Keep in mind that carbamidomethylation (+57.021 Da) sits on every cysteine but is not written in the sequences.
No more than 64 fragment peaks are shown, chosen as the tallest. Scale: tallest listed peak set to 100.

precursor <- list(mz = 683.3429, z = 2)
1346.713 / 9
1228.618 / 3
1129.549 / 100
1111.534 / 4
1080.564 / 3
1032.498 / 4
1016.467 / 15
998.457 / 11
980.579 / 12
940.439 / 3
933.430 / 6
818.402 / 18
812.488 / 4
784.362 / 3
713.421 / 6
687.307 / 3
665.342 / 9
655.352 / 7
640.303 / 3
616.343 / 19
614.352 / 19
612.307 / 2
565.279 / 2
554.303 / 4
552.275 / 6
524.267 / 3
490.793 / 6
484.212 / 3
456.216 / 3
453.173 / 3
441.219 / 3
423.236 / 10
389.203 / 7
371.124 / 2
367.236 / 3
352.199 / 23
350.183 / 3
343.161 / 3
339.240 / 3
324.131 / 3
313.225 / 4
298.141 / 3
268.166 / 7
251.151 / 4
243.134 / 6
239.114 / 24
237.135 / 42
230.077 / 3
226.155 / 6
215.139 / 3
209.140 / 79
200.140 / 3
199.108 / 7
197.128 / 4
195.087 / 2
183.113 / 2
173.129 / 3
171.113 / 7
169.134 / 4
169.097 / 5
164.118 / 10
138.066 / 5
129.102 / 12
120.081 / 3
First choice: HVPVDSDNRVDL (confidence 0.99)
Mods: none
Neutral mass: 1364.671 Da
Fragment ions:
1346.713 / 9 "?"
1228.618 / 3 "y11"
1129.549 / 100 "y10"
1111.534 / 4 "y10-H2O"
1080.564 / 3 "?"
1032.498 / 4 "y9"
1016.467 / 15 "?"
998.457 / 11 "?"
980.579 / 12 "?"
940.439 / 3 "?"
933.430 / 6 "y8"
818.402 / 18 "y7"
812.488 / 4 "?"
784.362 / 3 "?"
713.421 / 6 "?"
687.307 / 3 "?"
665.342 / 9 "?"
655.352 / 7 "?"
640.303 / 3 "?"
616.343 / 19 "y5"
614.352 / 19 "?"
612.307 / 2 "?"
565.279 / 2 "y10++"
554.303 / 4 "?"
552.275 / 6 "?"
524.267 / 3 "?"
490.793 / 6 "?"
484.212 / 3 "?"
456.216 / 3 "?"
453.173 / 3 "?"
441.219 / 3 "?"
423.236 / 10 "?"
389.203 / 7 "?"
371.124 / 2 "?"
367.236 / 3 "?"
352.199 / 23 "?"
350.183 / 3 "?"
343.161 / 3 "?"
339.240 / 3 "?"
324.131 / 3 "?"
313.225 / 4 "?"
298.141 / 3 "?"
268.166 / 7 "?"
251.151 / 4 "?"
243.134 / 6 "?"
239.114 / 24 "?"
237.135 / 42 "b2"
230.077 / 3 "int(DN)"
226.155 / 6 "?"
215.139 / 3 "?"
209.140 / 79 "a2"
200.140 / 3 "?"
199.108 / 7 "?"
197.128 / 4 "int(VP)"
195.087 / 2 "?"
183.113 / 2 "?"
173.129 / 3 "?"
171.113 / 7 "?"
169.134 / 4 "int(VP-CO)"
169.097 / 5 "?"
164.118 / 10 "?"
138.066 / 5 "?"
129.102 / 12 "?"
120.081 / 3 "?"

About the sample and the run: Biological source: Caenorhabditis elegans. Sample details: strain: syp-4::ha(ie29); gfp::cosa-1(meIs8); genotype: HA-tagged SYP-4, GFP-tagged COSA-1; material: meiotic nuclei from germline; time: young adult (48 hours after L1); medium: peptone-enriched nematode growth medium with E. coli OP50; treatment: bait: anti-HA antibody (SYP-4::HA); extract: anti-HA immunoprecipitation, in-gel digestion. Protease used: chymotrypsin.